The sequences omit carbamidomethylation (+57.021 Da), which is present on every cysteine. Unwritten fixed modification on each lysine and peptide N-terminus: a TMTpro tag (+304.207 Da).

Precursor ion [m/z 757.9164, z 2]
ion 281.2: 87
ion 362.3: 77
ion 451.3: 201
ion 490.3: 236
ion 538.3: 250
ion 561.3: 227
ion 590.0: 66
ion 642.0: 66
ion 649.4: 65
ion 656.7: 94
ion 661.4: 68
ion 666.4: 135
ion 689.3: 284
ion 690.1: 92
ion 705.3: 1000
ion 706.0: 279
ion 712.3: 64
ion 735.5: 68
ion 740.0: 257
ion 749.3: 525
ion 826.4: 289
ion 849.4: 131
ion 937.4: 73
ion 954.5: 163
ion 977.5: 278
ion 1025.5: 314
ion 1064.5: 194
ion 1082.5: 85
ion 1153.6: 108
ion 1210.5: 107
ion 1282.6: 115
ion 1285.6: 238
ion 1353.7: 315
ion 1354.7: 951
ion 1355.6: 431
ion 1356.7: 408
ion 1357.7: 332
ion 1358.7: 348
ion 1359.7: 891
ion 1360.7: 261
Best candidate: GQAQCQSK - 99%
Modified residues: only the fixed ones
Error: +1.0 ppm
Bonds covered: 7 of 7
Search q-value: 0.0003
Source protein: Keratinocyte proline-rich protein (KPRP, Q5T749)
Location: 83-90
Measured neutral mass: 1513.818 Da
Residues whose order the peaks leave open: none
Assignments: {"b(1)": 362.3, "y(1)": 451.3, "b(2)": 490.3, "y(2)": 538.3, "b(3)": 561.3, "y(3)-NH3": 649.4, "a(4)": 661.4, "y(3)": 666.4, "b(4)": 689.3, "prec-H2O++": 749.3, "y(4)": 826.4, "b(5)": 849.4, "y(5)-NH3": 937.4, "y(5)": 954.5, "b(6)": 977.5, "y(6)": 1025.5, "b(7)": 1064.5, "y(7)": 1153.6}

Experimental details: Sample origin: Homo sapiens. Experimental condition: strain: HEK293; material: streptavidin pulldown of cell lysate; extract: biotinylated proteins (BASU proximity labelling, streptavidin enrichment); mixed conditions: ZIKV sfRNA-BoxB or control RNA motif, Zika virus or mock infection. Proteins were subjected to digestion with trypsin. Note that the data were acquired on Q Exactive HF with CID fragmentation. Fragment m/z values are accurate only to about 0.5.